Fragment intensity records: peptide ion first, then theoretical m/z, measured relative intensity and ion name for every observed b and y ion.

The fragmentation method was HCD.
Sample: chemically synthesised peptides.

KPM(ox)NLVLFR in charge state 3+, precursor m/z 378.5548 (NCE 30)
[175.119,31] y1,
[218.139,3] y3^2,
[226.155,4] b2,
[244.120,1] b4^2,
[300.662,1] b5^2,
[322.187,24] y2,
[373.190,2] b3,
[435.271,100] y3,
[487.233,40] b4,
[534.340,17] y4,
[600.317,31] b5,
[699.386,2] b6

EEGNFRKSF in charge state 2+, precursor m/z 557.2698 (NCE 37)
[166.086,30] y1,
[253.118,19] y2,
[259.092,8] b2,
[381.213,8] y3,
[399.716,4] y6^2,
[428.227,17] y7^2,
[474.730,21] b8^2,
[492.749,7] y8^2,
[537.314,22] y4,
[684.383,28] y5,
[733.326,4] b6,
[798.426,20] y6,
[855.447,100] y7,
[861.421,5] b7,
[948.453,10] b8,
[984.490,16] y8

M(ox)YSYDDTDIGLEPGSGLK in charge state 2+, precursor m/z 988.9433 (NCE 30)
[147.113,3] y1,
[260.197,1] y2,
[311.106,32] b2,
[317.218,4] y3,
[398.138,14] b3,
[404.250,5] y4,
[461.272,3] y5,
[558.325,100] y6,
[561.201,1] b4,
[651.333,1] y13^2,
[676.228,2] b5,
[687.367,14] y7,
[791.255,3] b6,
[800.451,6] y8,
[857.473,36] y9,
[892.303,1] b7,
[970.557,15] y10,
[1007.330,3] b8,
[1085.584,7] y11,
[1120.414,1] b9,
[1186.631,7] y12,
[1301.658,6] y13,
[1416.685,10] y14,
[1579.749,6] y15,
[1666.781,6] y16

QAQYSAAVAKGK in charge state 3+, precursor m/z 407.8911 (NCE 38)
[147.113,12] y1,
[200.103,40] b2,
[202.137,4] y4^2,
[204.134,96] y2,
[251.671,10] y5^2,
[287.190,9] y6^2,
[322.708,5] y7^2,
[328.162,24] b3,
[332.229,64] y3,
[366.224,5] y8^2,
[403.266,100] y4,
[447.756,1] y9^2,
[491.225,3] b4,
[502.335,41] y5,
[573.372,37] y6,
[578.257,1] b5,
[644.409,13] y7,
[649.294,1] b6,
[720.331,1] b7,
[731.441,10] y8,
[894.504,1] y9

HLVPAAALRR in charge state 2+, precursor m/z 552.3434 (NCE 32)
[175.119,43] y1,
[251.150,99] b2,
[350.219,58] b3,
[377.738,12] y7^2,
[427.272,20] y8^2,
[465.288,3] b9^2,
[483.814,7] y9^2,
[586.378,3] y5,
[657.415,3] y6,
[754.468,100] y7,
[853.537,39] y8,
[929.568,15] b9,
[966.621,9] y9